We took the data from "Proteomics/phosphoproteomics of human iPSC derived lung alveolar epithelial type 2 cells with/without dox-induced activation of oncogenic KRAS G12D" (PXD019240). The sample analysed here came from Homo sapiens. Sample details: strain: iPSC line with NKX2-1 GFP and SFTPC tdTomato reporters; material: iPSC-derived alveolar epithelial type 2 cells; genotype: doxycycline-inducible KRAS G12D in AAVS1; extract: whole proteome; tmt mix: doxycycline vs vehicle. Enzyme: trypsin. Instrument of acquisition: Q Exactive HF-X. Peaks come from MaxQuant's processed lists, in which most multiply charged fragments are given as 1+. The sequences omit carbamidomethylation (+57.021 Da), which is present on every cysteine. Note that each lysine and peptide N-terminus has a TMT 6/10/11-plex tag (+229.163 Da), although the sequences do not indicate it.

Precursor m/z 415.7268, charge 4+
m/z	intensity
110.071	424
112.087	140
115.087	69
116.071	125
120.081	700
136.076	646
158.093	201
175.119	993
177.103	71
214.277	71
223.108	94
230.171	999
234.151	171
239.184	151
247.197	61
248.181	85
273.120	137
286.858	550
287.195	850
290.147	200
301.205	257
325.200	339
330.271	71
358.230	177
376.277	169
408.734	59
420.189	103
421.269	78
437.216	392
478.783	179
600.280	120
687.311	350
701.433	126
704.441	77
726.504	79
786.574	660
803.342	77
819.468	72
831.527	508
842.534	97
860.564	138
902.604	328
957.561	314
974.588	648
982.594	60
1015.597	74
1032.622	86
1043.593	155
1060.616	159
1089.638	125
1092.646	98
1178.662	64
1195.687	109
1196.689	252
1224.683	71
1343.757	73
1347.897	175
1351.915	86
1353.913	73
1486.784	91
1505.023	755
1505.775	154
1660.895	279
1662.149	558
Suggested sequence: RKDDSYFDR (prob. 0.99)
Elemental formula: C67[13C]8H116N18[15N]2O22
Share of listed intensity explained: 42%
Bonds covered: 6 of 8
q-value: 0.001
Protein's organism: Homo sapiens
Residues whose order the peaks leave open: R1-D3
Peaks accounted for: whole tag at 230.171 | y1+ at 175.119 | immonium F at 120.081 | immonium Y at 136.076 | b3+++ at 286.858 | y3+ at 437.216 | y5+ at 687.311 | b4+++ at 325.200 | y1-NH3+ at 158.093 | y2+ at 290.147 | b4-NH3++ at 478.783 | b5+ at 1060.616 | b5-NH3+ at 1043.593 | immonium R-NH3 at 112.087 | y2-NH3+ at 273.120 | y4+ at 600.280 | y3-NH3+ at 420.189 | a5+ at 1032.622 | b2-NH3+ at 726.504 | b3-NH3++ at 421.269